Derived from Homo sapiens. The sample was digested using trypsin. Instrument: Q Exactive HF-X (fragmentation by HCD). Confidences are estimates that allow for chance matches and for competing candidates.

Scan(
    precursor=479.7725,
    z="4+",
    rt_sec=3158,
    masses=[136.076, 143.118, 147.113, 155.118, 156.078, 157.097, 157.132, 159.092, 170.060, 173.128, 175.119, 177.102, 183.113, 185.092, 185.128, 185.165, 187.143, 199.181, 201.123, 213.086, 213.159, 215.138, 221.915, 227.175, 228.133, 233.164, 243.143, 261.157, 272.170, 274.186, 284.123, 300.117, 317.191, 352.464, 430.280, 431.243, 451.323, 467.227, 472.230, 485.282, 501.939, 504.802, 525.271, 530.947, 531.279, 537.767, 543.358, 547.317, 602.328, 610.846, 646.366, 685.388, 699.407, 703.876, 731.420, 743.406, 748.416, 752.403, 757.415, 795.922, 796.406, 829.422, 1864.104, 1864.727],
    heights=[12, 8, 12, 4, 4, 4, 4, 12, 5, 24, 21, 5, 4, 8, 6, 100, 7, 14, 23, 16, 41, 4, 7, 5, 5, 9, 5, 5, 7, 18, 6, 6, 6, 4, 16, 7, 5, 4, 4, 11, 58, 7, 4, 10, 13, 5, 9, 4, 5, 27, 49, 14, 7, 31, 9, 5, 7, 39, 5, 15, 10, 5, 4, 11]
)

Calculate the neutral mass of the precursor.
Subtract 1.00728 from the m/z and multiply the result by 4: 1915.061 Da.

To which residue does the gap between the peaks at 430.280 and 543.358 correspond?
The distance between the peaks is 113.078, which fits the residue mass of leucine or isoleucine (L/I), 113.084.

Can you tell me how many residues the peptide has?
18 residues.

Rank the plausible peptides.
LVLSPDAPDRATHLIAAR, 99%

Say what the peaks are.
  157.097 int. SP-CO
  157.132 int. IA-CO
  173.128 int. LS-CO
  175.119 y1+
  183.113 int. LS-H2O
  185.092 int. SP
  185.128 int. IA
  185.165 a2+
  199.181 int. LI-CO
  201.123 int. LS
  213.086 int. PD
  213.159 b2+
  227.175 int. LI
  261.157 y7+++
  284.123 int. PDA
  300.117 int. SPD
  317.191 y3+
  430.280 y4+
  431.243 y12+++
  501.939 y14+++
  504.802 y9++
  530.947 y15+++
  531.279 y15+++ 13C
  543.358 y5+
  602.328 y11-NH3++
  610.846 y11++
  646.366 y12++
  703.876 y13++
  743.406 y14-H2O++
  752.403 y14++
  795.922 y15++

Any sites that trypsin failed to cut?
n = 1; after R10.

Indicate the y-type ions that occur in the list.
y1, y3, y4, y5, y7, y9, y11, y12, y13, y14 and y15.

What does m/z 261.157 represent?
The peak at m/z 261.157 belongs to y7+++, i.e. the last 7 residues (THLIAAR), charge 3+.

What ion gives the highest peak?
The annotation at m/z 185.165 is a2+, which stands for the first 2 residues (LV), charge 1+, minus CO.